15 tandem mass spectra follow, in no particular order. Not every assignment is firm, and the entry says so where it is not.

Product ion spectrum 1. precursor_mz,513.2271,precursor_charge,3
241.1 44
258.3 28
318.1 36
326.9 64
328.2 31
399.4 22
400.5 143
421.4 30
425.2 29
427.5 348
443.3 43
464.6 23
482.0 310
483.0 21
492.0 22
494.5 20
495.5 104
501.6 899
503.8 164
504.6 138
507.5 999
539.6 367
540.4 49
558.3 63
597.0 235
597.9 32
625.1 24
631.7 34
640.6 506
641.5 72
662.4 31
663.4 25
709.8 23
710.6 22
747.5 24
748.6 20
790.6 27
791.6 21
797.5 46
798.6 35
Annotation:
m/z 400.5: y6^2
m/z 482.0: y7^2 +Y
m/z 539.6: y8^2 +D
m/z 597.0: y9^2 +D
m/z 640.6: y10^2 +S
m/z 427.5: y10^3
m/z 241.1: b2-H2O
m/z 328.2: b3-H2O
m/z 318.1: a3
m/z 507.5: p-H2O^3
Interpretation: EESDDYFHSRPR
Estimated confidence: 99%
Backbone bonds with an ion: 5 of 11
Neutral mass: 1536.659 Da
Order not shown by the fragments: F7-R12

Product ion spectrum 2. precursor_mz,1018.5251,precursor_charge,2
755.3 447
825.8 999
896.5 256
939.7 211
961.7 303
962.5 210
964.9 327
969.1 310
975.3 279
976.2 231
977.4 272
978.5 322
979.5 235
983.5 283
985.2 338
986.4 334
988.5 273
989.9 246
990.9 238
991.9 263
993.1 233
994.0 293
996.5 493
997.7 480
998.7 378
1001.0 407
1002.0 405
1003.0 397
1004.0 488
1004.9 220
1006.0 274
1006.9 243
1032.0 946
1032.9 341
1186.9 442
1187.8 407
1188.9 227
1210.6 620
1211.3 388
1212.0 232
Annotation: no ion series assigned
Interpretation: no peptide assigned
Neutral mass: 2035.036 Da

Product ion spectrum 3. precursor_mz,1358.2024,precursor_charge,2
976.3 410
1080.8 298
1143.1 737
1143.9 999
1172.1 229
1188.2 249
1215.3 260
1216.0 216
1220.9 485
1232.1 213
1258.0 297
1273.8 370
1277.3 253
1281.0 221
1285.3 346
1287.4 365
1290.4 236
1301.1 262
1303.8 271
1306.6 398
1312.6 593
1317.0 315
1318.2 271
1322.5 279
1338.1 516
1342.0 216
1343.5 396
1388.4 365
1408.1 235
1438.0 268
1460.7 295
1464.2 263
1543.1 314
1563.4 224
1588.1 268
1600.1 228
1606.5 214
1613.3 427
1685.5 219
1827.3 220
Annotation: no ion series assigned
Interpretation: no peptide assigned
Neutral mass: 2714.390 Da

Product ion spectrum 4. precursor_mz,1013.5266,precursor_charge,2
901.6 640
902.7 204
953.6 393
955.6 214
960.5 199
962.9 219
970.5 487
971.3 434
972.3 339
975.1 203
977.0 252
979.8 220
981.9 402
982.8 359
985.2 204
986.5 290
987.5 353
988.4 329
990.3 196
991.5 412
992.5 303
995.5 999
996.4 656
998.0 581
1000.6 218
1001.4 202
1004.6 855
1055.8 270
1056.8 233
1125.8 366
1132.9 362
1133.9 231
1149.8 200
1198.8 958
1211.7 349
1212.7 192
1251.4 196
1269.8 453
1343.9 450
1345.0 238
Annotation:
m/z 901.6: y8
m/z 1198.8: y11 +PAE
m/z 1269.8: y12 +A
m/z 1125.8: b11
m/z 1004.6: p-H2O^2
m/z 902.7: y8+i
Interpretation: IVSVQMVAPAEPPNPSSFR
Estimated confidence: 50%
Neutral mass: 2025.039 Da

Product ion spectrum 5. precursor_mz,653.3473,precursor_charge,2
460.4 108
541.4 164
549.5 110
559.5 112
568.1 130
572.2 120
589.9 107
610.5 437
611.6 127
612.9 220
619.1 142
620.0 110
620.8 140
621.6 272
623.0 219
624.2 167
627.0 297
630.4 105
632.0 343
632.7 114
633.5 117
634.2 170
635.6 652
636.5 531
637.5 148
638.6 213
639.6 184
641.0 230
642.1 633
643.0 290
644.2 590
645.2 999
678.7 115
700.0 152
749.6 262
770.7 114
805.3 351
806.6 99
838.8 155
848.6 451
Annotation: no ion series assigned
Interpretation: no reliable match
Neutral mass: 1304.680 Da

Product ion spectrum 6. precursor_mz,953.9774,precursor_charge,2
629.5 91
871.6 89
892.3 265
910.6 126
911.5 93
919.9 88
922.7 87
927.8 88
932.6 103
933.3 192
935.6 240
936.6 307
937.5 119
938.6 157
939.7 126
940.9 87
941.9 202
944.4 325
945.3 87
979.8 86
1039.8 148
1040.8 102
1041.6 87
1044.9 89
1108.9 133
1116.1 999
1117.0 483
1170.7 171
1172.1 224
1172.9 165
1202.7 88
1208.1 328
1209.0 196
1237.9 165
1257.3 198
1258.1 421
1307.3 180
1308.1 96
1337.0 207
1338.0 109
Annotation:
m/z 979.8: y8
m/z 1108.9: y9 +E
m/z 1237.9: y10 +E
m/z 1337.0: y11 +V
m/z 1170.7: b10
m/z 910.6: b8-H2O
m/z 911.5: b8-H2O+i
m/z 1338.0: y11+i
Interpretation: LNEDVVEEIEQMALFK
Estimated confidence: 90%
Backbone bonds with an ion: 5 of 15
Neutral mass: 1905.940 Da
Order not shown by the fragments: L1-V5, I9-E10, Q11-K16

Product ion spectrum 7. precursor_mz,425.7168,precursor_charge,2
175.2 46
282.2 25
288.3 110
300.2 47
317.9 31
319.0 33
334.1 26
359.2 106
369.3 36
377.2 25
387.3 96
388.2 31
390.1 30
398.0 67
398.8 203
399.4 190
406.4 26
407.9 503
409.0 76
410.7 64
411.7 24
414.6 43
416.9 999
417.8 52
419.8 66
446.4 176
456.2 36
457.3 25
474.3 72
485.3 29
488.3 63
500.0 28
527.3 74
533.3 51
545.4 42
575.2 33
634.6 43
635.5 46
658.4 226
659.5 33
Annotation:
m/z 175.2: y1 +R
m/z 288.3: y2 +L
m/z 359.2: y3 +A
m/z 446.4: y4 +S
m/z 533.3: y5 +S
m/z 300.2: b3-H2O
m/z 387.3: b4-H2O
m/z 658.4: b7-H2O
m/z 377.2: a4
m/z 416.9: p-H2O^2
m/z 388.2: b4-H2O+i
m/z 659.5: b7-H2O+i
Interpretation: ESTSSALR
Estimated confidence: 98%
Backbone bonds with an ion: 5 of 7
Neutral mass: 849.419 Da
Order not shown by the fragments: E1-T3

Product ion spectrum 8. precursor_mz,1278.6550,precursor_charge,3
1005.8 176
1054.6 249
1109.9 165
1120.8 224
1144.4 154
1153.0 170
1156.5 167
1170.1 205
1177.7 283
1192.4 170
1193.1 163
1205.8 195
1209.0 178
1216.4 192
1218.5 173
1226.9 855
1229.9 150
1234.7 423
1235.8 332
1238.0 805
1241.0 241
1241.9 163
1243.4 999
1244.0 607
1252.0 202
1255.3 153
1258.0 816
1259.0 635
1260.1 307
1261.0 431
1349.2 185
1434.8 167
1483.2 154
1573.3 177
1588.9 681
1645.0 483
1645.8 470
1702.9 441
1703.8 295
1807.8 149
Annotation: no ion series assigned
Interpretation: unidentified
Neutral mass: 3832.943 Da

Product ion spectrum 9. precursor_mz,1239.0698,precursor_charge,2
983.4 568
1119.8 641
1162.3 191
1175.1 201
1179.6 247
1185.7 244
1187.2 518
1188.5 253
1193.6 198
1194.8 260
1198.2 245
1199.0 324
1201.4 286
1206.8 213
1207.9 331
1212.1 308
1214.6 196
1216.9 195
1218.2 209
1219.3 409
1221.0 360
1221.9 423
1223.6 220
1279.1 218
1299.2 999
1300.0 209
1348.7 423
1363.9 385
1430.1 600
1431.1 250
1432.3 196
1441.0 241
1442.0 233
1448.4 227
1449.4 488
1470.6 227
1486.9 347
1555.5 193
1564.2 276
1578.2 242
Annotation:
m/z 1119.8: y11
m/z 1363.9: y13 +ED
m/z 1564.2: y15 +SI
Interpretation: QSFAWMYSIEDPAFSESPSGIK
Estimated confidence: 35%
Neutral mass: 2476.125 Da

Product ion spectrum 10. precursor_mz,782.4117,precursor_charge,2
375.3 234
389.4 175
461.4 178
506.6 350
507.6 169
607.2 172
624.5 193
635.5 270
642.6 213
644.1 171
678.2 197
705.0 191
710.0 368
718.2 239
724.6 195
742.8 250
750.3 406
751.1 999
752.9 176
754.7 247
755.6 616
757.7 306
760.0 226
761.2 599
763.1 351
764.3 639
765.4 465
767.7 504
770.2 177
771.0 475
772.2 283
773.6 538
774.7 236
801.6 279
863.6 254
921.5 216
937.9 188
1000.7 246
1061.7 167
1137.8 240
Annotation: no ion series assigned
Interpretation: no reliable match
Neutral mass: 1562.809 Da

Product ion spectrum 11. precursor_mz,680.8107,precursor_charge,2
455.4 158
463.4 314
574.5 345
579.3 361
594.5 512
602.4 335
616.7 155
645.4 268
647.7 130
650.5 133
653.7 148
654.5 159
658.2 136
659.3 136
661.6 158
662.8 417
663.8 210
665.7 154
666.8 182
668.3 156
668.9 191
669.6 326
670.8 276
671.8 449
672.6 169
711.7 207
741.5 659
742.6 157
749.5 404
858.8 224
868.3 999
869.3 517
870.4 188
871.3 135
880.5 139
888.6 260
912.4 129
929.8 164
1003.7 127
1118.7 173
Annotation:
m/z 463.4: y5
m/z 594.5: y6 +M
m/z 741.5: y7 +F
m/z 888.6: y8 +F
m/z 1003.7: y9 +D
m/z 1118.7: y10 +D
m/z 616.7: y11^2 +L
m/z 455.4: b4-H2O
m/z 602.4: b5-H2O
m/z 880.5: b7-H2O
m/z 671.8: p-H2O^2
m/z 742.6: y7+i
Interpretation: ELDDFFMSTAGK
Estimated confidence: 95%
Backbone bonds with an ion: 7 of 11
Neutral mass: 1359.607 Da
Order not shown by the fragments: S8-K12

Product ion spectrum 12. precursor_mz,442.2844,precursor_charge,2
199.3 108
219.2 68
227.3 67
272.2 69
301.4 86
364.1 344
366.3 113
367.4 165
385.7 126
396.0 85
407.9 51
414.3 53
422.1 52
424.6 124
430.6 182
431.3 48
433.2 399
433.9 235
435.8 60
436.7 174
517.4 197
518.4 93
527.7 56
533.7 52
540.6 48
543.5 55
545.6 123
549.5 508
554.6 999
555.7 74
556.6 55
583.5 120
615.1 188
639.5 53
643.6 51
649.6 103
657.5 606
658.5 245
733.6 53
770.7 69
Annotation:
m/z 301.4: y3 +PGK
m/z 414.3: y4 +I
m/z 657.5: y6 +DK
m/z 770.7: y7 +I
m/z 227.3: b2 +II
m/z 583.5: b5 +DKI
m/z 639.5: y6-H2O
m/z 199.3: a2
m/z 433.2: p-H2O^2
m/z 658.5: y6+i
Interpretation: IIDKIPGK
Estimated confidence: 55%
Neutral mass: 882.554 Da

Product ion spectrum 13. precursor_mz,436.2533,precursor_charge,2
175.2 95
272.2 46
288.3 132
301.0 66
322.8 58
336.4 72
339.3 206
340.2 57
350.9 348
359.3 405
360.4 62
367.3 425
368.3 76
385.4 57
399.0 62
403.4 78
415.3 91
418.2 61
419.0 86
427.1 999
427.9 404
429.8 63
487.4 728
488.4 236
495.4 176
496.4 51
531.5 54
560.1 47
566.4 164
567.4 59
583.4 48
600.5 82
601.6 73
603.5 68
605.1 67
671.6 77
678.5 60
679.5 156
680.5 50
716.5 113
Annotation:
m/z 175.2: y1 +R
m/z 288.3: y2 +L
m/z 359.3: y3 +A
m/z 487.4: y4 +Q
m/z 600.5: y5 +I
m/z 301.0: y5^2
m/z 671.6: y6 +A
m/z 336.4: y6^2
m/z 272.2: b3 +EAA
m/z 385.4: b4 +I
m/z 583.4: y5-NH3
m/z 367.3: b4-H2O
m/z 495.4: b5-H2O
m/z 566.4: b6-H2O
m/z 679.5: b7-H2O
m/z 427.1: p-H2O^2
m/z 360.4: y3+i
m/z 368.3: b4-H2O+i
m/z 488.4: y4+i
Interpretation: EAAIQALR
Estimated confidence: 95%
Backbone bonds with an ion: 6 of 7
Neutral mass: 870.492 Da
Order not shown by the fragments: E1-A2

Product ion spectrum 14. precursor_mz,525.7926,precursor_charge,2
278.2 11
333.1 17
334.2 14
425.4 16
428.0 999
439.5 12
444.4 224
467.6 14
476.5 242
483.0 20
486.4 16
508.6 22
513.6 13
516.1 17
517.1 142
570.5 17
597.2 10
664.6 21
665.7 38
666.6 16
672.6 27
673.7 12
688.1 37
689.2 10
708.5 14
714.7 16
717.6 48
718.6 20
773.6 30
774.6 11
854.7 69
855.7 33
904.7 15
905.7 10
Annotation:
m/z 717.6: y5
m/z 854.7: y6 +H
m/z 428.0: y6^2
m/z 476.5: y7^2 +P
m/z 517.1: p-H2O^2
m/z 718.6: y5+i
m/z 855.7: y6+i
Interpretation: VPHFIFYK
Estimated confidence: 80%
Neutral mass: 1049.571 Da

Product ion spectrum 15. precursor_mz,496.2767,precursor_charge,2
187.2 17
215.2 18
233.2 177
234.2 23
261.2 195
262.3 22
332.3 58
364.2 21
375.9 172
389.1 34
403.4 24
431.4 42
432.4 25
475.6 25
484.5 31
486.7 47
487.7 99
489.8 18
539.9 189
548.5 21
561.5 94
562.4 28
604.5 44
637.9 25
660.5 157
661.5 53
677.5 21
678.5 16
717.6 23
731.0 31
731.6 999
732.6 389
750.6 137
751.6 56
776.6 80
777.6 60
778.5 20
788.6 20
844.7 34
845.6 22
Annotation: no ion series assigned
Interpretation: no reliable match
Neutral mass: 990.539 Da

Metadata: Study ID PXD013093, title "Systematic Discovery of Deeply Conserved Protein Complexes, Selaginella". Sample from Selaginella moellendorffii. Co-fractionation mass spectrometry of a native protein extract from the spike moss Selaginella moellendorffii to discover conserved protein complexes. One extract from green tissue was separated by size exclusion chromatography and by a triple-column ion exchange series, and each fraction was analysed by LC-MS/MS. Enzyme: trypsin. The data come from Orbitrap Fusion Lumos. Fragments were measured at unit resolution, so match them within 0.5 m/z.